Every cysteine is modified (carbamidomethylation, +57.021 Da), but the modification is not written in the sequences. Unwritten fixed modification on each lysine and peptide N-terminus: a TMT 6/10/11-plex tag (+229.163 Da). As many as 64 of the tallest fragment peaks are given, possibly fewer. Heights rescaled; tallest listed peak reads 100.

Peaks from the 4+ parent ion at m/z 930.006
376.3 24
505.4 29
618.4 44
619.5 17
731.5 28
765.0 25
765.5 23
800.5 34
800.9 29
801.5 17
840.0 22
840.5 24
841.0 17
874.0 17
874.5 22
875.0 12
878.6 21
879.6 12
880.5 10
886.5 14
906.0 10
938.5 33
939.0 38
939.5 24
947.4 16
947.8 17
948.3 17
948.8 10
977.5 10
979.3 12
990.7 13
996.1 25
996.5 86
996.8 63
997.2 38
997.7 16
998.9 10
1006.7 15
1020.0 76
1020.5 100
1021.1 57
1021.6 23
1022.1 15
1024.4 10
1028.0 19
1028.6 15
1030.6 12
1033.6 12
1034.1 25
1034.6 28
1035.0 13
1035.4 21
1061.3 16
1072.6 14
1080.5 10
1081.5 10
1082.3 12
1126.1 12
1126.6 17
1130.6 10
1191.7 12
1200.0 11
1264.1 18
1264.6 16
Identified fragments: {"376.3": "y1", "505.4": "y2", "618.4": "y3", "731.5": "y4", "878.6": "y5", "1006.7": "y6", "1191.7": "y8", "840.0": "y12²⁺", "765.0": "b10²⁺", "800.5": "b11²⁺", "874.0": "b12²⁺", "938.5": "b13²⁺", "1020.5": "b14²⁺", "1126.1": "b16²⁺", "619.5": "y3 M+1", "879.6": "y5 M+1"}
Best match: SVKVENGAWVAFEYPDFQGQQFILEK [almost certain]
Elemental formula: C166[13C]12H265N36[15N]3O47 | Calculated monoisotopic mass: 3715.9859 Da | Cleavages seen: 13 of 25 | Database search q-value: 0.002 | Source protein: Beta-crystallin A2 (CRYBA2, P26444) | Residues: 47-72 | Order not shown by the fragments: S1-V10, P15-D16, F17-Q18, G19-Q20

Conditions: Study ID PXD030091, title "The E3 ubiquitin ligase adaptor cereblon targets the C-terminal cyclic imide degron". The study covers Homo sapiens and Bos taurus. The sample: material: eye lens; extract: tryptic peptides, high-pH reversed-phase fraction; fraction: 4. The enzyme used for digestion was trypsin. Fragmentation: CID; instrument: Orbitrap Fusion Lumos. Fragment tolerance: 0.5 m/z.